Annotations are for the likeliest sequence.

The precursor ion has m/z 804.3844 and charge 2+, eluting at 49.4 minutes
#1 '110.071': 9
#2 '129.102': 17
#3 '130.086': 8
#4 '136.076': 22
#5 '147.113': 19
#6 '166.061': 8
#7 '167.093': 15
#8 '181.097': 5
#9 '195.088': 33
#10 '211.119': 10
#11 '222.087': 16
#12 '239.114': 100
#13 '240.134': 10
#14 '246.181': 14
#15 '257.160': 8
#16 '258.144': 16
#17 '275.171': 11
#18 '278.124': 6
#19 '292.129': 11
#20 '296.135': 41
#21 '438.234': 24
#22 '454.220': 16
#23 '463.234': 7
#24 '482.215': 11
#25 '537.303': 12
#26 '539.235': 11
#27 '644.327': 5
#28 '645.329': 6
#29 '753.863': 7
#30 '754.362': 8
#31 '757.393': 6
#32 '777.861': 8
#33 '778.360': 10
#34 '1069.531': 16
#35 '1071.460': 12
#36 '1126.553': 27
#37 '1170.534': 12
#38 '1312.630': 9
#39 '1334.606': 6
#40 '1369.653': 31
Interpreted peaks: 147.11 y(1); 275.17 y(2); 438.23 y(3); 537.30 y(4); 757.39 y(6); 1069.53 y(9); 1126.55 y(10); 1312.63 y(11); 1369.65 y(12); 753.86 y(13) 2+; 239.11 b(2); 296.14 b(3); 482.22 b(4); 539.24 b(5); 1071.46 b(10); 1170.53 b(11); 129.10 y(1)-H2O; 130.09 y(1)-NH3; 257.16 y(2)-H2O; 258.14 y(2)-NH3; 278.12 b(3)-H2O; 211.12 a(2); 454.22 a(4); 167.09 internal-HG-CO; 195.09 internal-HG; 292.13 internal-YQ; 110.07 imm(H); 136.08 imm(Y); 754.36 y(13) 2+ iso1
Candidates, best first: {"THGWGPTNGYVYQK": "confident, 99%"}
Monoisotopic mass: 1606.7528 Da
Precursor mass error: +0.9 ppm
Matched intensity: 85%
Source protein: Methylenetetrahydrofolate reductase (A0A0F7SQL2)
Protein positions: 448-461
Neutral mass: 1606.754 Da
Stretches of unproven order: P6-N8, G9-Y10

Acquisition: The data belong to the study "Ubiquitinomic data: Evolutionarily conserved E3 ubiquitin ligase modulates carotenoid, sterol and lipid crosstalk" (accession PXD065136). Organism(s): Phaffia rhodozyma. The protease here was trypsin. MS/MS on Q Exactive HF-X, fragmentation by HCD.